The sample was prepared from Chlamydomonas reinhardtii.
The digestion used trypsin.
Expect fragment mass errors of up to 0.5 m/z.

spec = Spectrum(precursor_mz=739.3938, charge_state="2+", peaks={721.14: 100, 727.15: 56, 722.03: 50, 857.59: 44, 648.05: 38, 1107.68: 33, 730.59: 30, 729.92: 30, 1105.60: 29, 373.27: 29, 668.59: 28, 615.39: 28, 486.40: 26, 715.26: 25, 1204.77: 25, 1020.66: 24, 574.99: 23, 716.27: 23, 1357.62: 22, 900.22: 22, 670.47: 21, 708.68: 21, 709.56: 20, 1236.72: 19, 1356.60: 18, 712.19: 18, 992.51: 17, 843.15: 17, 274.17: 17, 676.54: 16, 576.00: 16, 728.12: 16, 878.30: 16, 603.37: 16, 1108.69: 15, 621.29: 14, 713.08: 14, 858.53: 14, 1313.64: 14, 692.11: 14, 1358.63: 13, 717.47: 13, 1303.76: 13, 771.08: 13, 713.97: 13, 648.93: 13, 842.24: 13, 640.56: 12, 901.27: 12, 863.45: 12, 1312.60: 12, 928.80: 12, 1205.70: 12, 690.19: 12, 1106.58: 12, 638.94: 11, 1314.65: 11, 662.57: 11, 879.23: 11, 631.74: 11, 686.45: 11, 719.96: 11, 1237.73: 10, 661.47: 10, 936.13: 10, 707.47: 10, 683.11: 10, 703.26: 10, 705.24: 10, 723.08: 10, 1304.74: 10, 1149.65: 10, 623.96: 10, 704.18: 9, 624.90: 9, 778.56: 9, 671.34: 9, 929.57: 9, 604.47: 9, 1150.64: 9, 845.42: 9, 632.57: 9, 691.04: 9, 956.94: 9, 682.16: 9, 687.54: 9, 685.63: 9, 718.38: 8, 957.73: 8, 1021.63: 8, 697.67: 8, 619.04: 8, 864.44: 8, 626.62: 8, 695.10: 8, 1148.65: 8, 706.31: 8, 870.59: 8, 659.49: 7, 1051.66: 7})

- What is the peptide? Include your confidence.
  AAVESYLEELVVR
Match probability: 99%

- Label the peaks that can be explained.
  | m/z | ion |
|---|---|
| 857.59 | y7 |
| 1107.68 | y9 |
| 730.59 | parent-H2O^2 |
| 1105.60 | b10 |
| 373.27 | y3 |
| 668.59 | y11^2 |
| 615.39 | y5 |
| 486.40 | y4 |
| 1204.77 | b11 |
| 1020.66 | y8 |
| 1236.72 | y10 |
| 992.51 | b9 |
| 274.17 | y2 |
| 603.37 | b6-H2O |
| 1108.69 | y9 M+1 |
| 621.29 | b6 |
| 858.53 | y7 M+1 |
| 1303.76 | b12 |
| 863.45 | b8 |
| 1205.70 | b11 M+1 |
| 1106.58 | b10 M+1 |
| 1237.73 | y10 M+1 |
| 1304.74 | b12 M+1 |
| 1021.63 | y8 M+1 |
| 619.04 | y10^2 |
| 864.44 | b8 M+1 |
| 695.10 | y12-H2O^2 |
| 659.49 | y11-H2O^2 |

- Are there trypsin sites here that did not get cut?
  Missed cleavages: none.

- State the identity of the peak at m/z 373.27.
  m/z 373.27: y3, the last 3 residues (VVR), charge 1+.

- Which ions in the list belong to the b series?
  b6, b8, b9, b10, b11 and b12.